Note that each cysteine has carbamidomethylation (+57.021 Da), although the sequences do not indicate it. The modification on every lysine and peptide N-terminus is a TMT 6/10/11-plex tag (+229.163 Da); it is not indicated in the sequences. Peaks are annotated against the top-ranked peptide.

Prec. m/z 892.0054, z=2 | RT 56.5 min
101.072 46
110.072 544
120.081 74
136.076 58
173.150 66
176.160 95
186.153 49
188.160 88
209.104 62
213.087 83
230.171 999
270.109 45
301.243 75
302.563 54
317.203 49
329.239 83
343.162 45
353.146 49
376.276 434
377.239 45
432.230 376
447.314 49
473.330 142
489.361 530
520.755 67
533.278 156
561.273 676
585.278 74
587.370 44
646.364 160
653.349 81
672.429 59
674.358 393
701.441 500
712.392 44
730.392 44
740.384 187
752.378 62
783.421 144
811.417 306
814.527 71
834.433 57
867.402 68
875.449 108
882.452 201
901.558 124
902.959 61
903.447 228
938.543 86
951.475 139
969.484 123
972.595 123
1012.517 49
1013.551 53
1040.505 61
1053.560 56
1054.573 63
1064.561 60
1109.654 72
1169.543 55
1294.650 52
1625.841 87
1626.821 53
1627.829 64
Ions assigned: [(376.276, "y1"), (489.361, "y2"), (701.441, "y4"), (814.527, "y5"), (901.558, "y6"), (972.595, "y7"), (1109.654, "y8"), (317.203, "b1"), (432.230, "b2"), (561.273, "b3"), (674.358, "b4"), (811.417, "b5"), (882.452, "b6"), (969.484, "b7"), (1294.650, "b10"), (951.475, "b7-H2O"), (1064.561, "b8-H2O"), (533.278, "a3"), (646.364, "a4"), (783.421, "a5"), (209.104, "int HA"), (213.087, "int PD"), (110.072, "imm H"), (230.171, "cleaved tag")]
Peptide matches:
1. SDEIHASLPDLK (confidence 99%)
Modified residues: only the fixed ones | Molecular formula: C73[13C]8H133N17[15N]2O25 | Calculated mass: 1781.9929 Da | Mass error: +1.9 ppm | Explained intensity: 69% | Backbone bonds with an ion: 10 of 11 | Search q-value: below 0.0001 | Protein: MICOS complex subunit Mic27 (Apool, Q78IK4) | Protein positions: 204-215 | Protein's organism: Mus musculus | Observed mass: 1781.996 Da | Order taken from the database: P9-D10

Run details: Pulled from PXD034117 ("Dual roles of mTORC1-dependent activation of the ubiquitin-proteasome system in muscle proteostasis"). The sample analysed here came from Mus musculus. Recorded for this sample: material: skeletal muscle. Cleavage enzyme: trypsin. Instrument | Q Exactive HF.